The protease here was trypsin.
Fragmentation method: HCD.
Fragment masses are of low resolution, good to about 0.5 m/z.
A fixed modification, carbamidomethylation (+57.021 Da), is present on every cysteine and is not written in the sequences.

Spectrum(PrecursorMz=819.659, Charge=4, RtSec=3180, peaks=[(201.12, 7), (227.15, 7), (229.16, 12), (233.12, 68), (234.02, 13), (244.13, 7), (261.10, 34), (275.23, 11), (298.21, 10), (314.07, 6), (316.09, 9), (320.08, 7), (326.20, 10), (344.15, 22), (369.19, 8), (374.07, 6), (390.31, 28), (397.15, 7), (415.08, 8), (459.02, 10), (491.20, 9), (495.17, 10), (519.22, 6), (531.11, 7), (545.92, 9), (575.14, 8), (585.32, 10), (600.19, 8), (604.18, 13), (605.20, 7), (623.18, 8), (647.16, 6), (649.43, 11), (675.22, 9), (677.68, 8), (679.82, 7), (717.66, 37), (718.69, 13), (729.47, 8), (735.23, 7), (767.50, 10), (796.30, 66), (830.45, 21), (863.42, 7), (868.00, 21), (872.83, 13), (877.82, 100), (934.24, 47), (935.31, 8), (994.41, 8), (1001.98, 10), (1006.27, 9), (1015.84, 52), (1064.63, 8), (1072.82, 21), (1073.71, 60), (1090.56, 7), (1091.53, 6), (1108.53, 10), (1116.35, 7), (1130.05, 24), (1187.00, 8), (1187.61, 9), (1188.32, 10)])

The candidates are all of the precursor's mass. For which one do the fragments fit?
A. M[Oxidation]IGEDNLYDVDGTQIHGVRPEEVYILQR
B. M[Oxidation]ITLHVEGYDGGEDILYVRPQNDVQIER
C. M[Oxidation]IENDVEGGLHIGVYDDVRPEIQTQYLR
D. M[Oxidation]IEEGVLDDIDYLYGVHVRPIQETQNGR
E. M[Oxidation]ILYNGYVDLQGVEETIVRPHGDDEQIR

D, i.e. M[Oxidation]IEEGVLDDIDYLYGVHVRPIQETQNGR.

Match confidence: 0.99
Annotation:
233.12  a2
261.10  b2
390.31  b3
491.20  a4
519.22  b4
531.11  y14+++
575.14  y5
585.32  y15+++
623.18  y16+++
649.43  y11++
675.22  b6
677.68  y17+++
767.50  y13++
796.30  y14++
830.45  y21+++
868.00  y22+++
877.82  y15++
934.24  y16++
1015.84  y17++ or b26+++
1108.53  b19-H2O++
1130.05  y19++
1187.00  y20++